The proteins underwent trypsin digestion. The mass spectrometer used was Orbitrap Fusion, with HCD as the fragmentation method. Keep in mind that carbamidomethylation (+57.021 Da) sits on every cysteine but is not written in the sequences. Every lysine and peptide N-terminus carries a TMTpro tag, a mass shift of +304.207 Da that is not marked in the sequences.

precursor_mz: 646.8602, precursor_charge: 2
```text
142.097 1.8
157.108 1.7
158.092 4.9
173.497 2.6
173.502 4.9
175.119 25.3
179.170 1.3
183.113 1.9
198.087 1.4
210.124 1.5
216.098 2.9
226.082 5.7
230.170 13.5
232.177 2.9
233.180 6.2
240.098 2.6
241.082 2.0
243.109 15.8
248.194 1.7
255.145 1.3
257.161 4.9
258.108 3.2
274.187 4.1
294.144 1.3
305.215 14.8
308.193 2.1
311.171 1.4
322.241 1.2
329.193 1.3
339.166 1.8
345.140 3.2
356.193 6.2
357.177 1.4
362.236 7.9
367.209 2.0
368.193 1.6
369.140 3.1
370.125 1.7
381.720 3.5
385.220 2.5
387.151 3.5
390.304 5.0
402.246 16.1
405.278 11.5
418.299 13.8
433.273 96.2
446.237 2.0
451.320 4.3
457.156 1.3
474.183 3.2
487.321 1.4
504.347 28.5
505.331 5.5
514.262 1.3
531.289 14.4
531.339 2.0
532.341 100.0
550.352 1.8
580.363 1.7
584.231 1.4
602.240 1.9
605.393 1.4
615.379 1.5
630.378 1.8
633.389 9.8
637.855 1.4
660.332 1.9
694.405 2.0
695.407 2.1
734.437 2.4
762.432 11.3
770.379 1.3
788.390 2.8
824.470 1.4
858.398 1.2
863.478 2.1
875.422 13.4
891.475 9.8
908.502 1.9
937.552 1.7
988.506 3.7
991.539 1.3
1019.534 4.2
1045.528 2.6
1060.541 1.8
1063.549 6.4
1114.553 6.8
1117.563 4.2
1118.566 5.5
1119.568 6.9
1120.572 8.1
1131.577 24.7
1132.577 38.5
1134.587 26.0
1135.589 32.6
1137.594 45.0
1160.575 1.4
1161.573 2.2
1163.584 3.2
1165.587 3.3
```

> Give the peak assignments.
175.12,y1
402.25,y3
305.22,intact tag
531.29,y4
418.30,b1
875.42,y7
762.43,b4
891.48,b5
633.39,b3
505.33,b2
390.30,a1
158.09,y1-NH3
257.16,y2-NH3
1019.53,b6
274.19,y2
387.15,int QEE
345.14,int SQE
474.18,int SQEE
369.14,int QEE-H2O
788.39,y6
385.22,y3-NH3
734.44,a4
863.48,a5
660.33,y5
339.17,int EQV-H2O
157.11,y1-H2O
615.38,b3-H2O
487.32,b2-H2O
357.18,int EQV
605.39,a3
637.86,p-H2O²⁺
514.26,y4-NH3
770.38,y6-H2O
991.54,a6
858.40,y7-NH3

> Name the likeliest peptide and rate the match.
LSQEEQVR
ID confidence: confident

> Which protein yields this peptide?
PH and SEC7 domain-containing protein 1 (Psd, Q9ESQ7), residues 523 to 530 (not unique: other genes encoding it, 1).

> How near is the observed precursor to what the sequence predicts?
Compared with the calculated m/z (646.8601), the error amounts to +0.1 ppm.

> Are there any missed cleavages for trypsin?
None present.